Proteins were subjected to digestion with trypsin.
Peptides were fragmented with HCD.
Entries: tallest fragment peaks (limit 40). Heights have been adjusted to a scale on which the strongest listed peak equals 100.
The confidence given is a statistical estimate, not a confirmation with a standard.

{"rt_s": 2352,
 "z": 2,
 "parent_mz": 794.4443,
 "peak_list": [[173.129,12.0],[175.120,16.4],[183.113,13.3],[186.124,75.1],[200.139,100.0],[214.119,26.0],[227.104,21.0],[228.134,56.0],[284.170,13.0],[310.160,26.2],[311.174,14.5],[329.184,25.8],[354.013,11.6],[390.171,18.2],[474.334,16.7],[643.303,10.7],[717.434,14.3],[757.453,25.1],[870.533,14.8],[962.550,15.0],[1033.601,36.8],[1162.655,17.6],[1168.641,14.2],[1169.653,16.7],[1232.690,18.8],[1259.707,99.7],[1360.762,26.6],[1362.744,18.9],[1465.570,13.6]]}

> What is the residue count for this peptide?
Residues: 13.

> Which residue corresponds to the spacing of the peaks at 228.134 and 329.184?
A residue mass of 101.048, that of threonine (T), matches the observed gap of 101.050.

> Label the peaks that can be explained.
175.120 y1 +R
757.453 y6
870.533 y7 +I
1033.601 y8 +Y
1162.655 y9 +E
1259.707 y10 +P
1360.762 y11 +T
228.134 b2 +NI
329.184 b3 +T
311.174 b3-H2O
200.139 a2
227.104 int PE
390.171 int PEY

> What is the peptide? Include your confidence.
NITPEYINLELLR - very high, 99%

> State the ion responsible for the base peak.
Peak at m/z 200.139, assigned a2: the first 2 residues (NI), charge 1+, minus CO.